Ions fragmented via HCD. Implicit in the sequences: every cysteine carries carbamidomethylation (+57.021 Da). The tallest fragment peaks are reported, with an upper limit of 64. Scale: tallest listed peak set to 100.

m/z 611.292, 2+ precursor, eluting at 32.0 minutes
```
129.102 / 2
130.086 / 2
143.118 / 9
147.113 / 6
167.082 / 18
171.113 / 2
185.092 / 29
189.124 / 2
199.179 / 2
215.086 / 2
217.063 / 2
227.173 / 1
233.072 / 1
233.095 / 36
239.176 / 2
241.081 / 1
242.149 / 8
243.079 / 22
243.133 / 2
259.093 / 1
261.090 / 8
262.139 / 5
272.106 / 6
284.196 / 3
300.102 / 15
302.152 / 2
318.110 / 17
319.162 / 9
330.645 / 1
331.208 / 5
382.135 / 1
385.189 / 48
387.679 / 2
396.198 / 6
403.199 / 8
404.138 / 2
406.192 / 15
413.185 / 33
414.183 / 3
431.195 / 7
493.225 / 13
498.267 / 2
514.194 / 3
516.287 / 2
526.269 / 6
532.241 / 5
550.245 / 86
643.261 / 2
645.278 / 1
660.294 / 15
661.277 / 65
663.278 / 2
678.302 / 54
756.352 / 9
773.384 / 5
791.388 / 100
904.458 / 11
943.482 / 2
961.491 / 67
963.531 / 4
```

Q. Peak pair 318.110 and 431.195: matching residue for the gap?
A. Gap of 113.085 observed, consistent with residue mass 113.084 for leucine or isoleucine (L/I).

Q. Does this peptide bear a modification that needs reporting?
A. No, none.

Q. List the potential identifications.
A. EMGLLQGSSGDK
P(correct): 0.99

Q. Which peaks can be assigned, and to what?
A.
791.39 y(8)
550.25 y(6)
961.49 y(10)
661.28 y(7)-NH3
678.30 y(7)
233.10 a(2)
413.19 b(4)-H2O
243.08 b(2)-H2O
318.11 b(3)
660.29 y(7)-H2O
406.19 y(4)
300.10 b(3)-H2O
493.23 y(5)
319.16 y(3)
143.12 int. GL-CO
261.09 b(2)
242.15 int. LQ
403.20 a(4)
431.20 b(4)
526.27 b(5)-H2O
396.20 y(8)²⁺
147.11 y(1)
773.38 y(8)-H2O
532.24 y(6)-H2O
262.14 y(2)
284.20 int. GLL
129.10 y(1)-H2O
171.11 int. GL
302.15 int. MGL
130.09 y(1)-NH3
943.48 y(10)-H2O
387.68 y(8)-NH3²⁺
199.18 int. LL-CO
227.17 int. LL